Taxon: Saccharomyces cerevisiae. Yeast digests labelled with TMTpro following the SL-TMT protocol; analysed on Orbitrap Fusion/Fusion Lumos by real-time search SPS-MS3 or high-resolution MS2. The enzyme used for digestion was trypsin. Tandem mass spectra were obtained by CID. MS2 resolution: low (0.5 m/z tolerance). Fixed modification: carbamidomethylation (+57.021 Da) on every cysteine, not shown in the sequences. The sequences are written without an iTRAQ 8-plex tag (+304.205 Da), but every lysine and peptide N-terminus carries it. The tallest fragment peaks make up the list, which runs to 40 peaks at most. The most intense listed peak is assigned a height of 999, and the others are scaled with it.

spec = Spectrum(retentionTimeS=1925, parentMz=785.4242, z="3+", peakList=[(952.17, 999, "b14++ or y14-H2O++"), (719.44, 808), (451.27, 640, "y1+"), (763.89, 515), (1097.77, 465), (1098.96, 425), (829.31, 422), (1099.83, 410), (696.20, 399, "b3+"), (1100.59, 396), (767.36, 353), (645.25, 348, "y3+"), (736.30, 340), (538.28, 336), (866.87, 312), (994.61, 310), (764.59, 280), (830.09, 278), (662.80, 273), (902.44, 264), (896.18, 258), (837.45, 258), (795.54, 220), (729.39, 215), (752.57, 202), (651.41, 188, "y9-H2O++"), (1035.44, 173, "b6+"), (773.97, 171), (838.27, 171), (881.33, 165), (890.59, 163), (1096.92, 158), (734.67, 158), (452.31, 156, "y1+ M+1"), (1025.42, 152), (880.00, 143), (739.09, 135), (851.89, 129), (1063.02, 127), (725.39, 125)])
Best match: EYVPIEISEDMVGHK, probability 90%
PTMs: only the fixed ones
Formula: C91[13C]14H168N24[15N]2O32S
Monoisotopic mass: 2353.2449 Da
Share of listed intensity explained: 24%
Protein: Small ribosomal subunit protein uS19m (RSM19, P53733)
Neutral mass: 2353.251 Da
Order not shown by the fragments: E1-V3, P4-E6, I7-V12, G13-H14